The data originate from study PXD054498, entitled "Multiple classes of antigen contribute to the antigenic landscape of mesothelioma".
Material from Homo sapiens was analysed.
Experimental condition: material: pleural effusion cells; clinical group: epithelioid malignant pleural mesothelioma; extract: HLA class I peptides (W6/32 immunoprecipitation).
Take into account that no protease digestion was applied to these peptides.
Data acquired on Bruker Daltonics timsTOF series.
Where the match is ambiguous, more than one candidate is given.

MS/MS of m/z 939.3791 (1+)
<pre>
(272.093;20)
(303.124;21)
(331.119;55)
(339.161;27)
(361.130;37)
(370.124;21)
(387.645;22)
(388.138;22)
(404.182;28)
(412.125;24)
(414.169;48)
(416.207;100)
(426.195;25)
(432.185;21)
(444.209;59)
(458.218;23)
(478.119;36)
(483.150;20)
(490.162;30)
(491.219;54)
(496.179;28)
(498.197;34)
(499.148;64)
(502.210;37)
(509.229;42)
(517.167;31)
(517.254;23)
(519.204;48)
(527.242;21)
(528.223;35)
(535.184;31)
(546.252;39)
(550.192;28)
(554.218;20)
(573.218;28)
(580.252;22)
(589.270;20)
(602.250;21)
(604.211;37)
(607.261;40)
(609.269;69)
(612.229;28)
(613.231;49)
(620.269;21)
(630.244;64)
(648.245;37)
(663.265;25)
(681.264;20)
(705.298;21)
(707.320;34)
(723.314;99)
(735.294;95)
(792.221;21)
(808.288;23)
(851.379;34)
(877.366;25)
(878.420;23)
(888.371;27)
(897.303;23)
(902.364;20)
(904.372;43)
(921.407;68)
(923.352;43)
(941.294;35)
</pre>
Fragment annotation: y4 496.179, y5 +I 609.269, y7 +GG 723.314, b4 331.119, b5 +I 444.209, b7 +TC 648.245, b8 +S 735.294, y7-18 705.298, b5-18 426.195, b6-18 527.242, b7-18 630.244, a4 303.124, a5 416.207, a7 620.269, precursor-18 921.407
Assignment: SEGGITCSW
Assignment confidence: 0.99
Elemental formula: C39H58N10O15S | Monoisotopic mass: 938.3804 Da | Mass error: -9.1 ppm | Matched intensity: 34% | From protein: Signal transducer and activator of transcription 2 (STAT2, P52630) | Protein's organism: Homo sapiens